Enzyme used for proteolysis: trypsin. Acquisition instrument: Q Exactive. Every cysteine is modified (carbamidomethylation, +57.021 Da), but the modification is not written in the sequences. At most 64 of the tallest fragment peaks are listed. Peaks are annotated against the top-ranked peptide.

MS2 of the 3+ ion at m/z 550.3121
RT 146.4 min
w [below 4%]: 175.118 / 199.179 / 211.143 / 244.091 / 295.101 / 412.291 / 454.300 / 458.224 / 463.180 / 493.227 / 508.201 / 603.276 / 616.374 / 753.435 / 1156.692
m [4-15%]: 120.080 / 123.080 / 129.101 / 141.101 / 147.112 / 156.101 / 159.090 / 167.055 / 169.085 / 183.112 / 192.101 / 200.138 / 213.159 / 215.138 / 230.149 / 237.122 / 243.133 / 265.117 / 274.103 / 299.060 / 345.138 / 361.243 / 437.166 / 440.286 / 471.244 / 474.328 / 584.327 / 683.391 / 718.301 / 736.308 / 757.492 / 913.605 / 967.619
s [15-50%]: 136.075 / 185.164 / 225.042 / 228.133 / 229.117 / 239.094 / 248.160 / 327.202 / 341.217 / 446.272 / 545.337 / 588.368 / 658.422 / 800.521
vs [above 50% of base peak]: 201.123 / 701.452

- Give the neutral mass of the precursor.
  The value is 1647.914 Da, the product of (m/z − 1.00728) and 3.

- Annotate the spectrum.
  y1 +K 147.11 | y2 +T 248.16 | y3 +I 361.24 | y4 +L 474.33 | y5 +N 588.37 | y6 +L 701.45 | y7 +V 800.52 | y8 +I 913.61 | y11 +GDA 1156.69 | b2 +DI 229.12 | b4 +YT 493.23 | b7 +GDA 736.31 | y1-H2O 129.10 | y2-H2O 230.15 | y9-NH3 967.62 | b7-H2O 718.30 | a2 201.12 | internal IV-CO 185.16 | internal LN-CO 200.14 | internal IV 213.16 | internal IT 215.14 | internal LN 228.13 | internal YT-CO 237.12 | internal GDA 244.09 | internal YT 265.12 | internal TGD 274.10 | internal VLN 327.20 | internal LNL 341.22 | internal TGDA 345.14 | internal YTGD 437.17 | internal IVLN 440.29 | internal LNLI 454.30 | imm(Y) 136.08

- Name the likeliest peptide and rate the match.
  DIYTGDAIVLNLITK (confident, 99%)

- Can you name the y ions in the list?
  y1, y2, y3, y4, y5, y6, y7, y8 and y11.

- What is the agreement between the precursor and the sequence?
  Error +3.7 ppm vs. calculated m/z 550.3101.

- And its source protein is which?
  Proteasome subunit beta (MEDL_14740, A0A8S3QZD1), residues 206 to 220 (other genes whose proteins hold it: 1).